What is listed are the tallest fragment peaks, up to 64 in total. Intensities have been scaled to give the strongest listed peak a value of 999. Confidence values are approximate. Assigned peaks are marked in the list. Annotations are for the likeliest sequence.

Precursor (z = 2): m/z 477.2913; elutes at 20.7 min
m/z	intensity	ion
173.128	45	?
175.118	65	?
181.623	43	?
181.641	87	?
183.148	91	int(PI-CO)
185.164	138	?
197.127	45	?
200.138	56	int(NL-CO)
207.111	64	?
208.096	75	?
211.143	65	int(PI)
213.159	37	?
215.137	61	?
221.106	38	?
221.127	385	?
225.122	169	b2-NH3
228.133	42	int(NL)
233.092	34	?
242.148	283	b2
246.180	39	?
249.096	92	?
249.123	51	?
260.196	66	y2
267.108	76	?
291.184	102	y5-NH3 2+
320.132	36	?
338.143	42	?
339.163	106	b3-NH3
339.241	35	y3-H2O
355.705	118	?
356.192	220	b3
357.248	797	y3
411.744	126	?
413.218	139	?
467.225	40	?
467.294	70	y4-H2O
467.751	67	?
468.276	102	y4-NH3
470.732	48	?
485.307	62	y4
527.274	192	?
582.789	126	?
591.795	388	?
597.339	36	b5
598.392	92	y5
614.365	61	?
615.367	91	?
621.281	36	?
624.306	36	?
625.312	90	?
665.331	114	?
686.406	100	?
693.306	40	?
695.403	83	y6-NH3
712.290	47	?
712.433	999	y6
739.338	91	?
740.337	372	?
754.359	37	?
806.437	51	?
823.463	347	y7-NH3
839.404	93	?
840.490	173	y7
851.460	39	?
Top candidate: LQNLQPIK
ID confidence: very strong, 99%
Other possibilities: none found
Modifications: none; Share of listed intensity explained: 50%; Cleavages seen: 6 of 7; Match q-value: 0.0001; Protein match: Killer toxin-resistance protein 5 (KRE5, P22023); Residues: 400-407; Protein's organism: Saccharomyces cerevisiae; Measured neutral mass: 952.568 Da; Order not shown by the fragments: I7-K8

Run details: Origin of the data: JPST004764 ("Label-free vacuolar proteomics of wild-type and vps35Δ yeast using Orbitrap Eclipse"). Species: Saccharomyces cerevisiae. The study asks which proteins, especially retromer cargoes, accumulate in the vacuole when the retromer subunit Vps35 is missing. Vacuoles were isolated from wild-type and vps35 deletion budding yeast grown to stationary phase and compared by label-free proteomics. Cleavage enzyme: trypsin. Run on Orbitrap Eclipse, fragmented with HCD.